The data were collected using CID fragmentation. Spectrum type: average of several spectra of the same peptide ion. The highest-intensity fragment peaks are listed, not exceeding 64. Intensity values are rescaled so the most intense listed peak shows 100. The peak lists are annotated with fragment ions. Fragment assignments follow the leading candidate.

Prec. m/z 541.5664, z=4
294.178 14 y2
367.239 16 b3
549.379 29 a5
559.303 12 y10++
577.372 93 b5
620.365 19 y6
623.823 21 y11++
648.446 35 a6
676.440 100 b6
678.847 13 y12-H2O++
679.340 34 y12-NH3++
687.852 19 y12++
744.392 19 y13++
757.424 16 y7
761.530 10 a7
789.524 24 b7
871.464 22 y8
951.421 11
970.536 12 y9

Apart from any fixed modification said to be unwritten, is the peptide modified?
No reportable modification.

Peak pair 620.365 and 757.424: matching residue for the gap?
A difference of 137.059 is observed; it matches histidine (H), residue mass 137.059.

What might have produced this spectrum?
{"LRPPLVLQEFVNHGGVIFK": "99%"}

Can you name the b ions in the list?
b3, b5, b6 and b7.